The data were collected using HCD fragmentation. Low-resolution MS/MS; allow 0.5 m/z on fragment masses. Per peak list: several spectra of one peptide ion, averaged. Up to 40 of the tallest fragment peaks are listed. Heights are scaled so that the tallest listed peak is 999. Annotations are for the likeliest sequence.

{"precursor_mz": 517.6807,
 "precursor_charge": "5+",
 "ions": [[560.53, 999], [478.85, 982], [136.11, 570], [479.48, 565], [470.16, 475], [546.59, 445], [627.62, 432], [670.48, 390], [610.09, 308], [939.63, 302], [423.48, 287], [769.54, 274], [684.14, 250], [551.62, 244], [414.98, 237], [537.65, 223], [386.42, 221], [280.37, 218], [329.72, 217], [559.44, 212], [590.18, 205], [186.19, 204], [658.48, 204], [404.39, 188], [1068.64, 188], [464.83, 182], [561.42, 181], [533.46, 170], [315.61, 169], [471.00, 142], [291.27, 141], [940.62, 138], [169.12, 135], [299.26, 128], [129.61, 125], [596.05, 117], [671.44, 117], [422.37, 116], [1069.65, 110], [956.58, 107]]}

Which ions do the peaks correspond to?
  136.11 imm Y
  280.37 b4^2
  291.27 y3
  329.72 b5^2
  386.42 b6^2 or y4-H2O
  404.39 y4
  414.98 b7^2
  422.37 b3
  478.85 b8^2
  533.46 y5
  559.44 b4
  560.53 b9^2
  610.09 b10^2
  627.62 y12^2
  658.48 b5
  670.48 y6
  671.44 y6 13C
  684.14 y13^2
  769.54 y7
  939.63 y9
  940.62 y9 13C
  956.58 b8
  1068.64 y10
  1069.65 y10 13C

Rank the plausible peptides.
1. QRHHVIGQYVIGQEGLVHELGSK (99%)

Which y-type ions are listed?
y3, y4, y5, y6, y7, y9, y10, y12 and y13.

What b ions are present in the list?
b3, b4, b5, b7, b8, b9 and b10.

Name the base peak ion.
At m/z 560.53: b9^2, corresponding to the first 9 residues (QRHHVIGQY), charge 2+.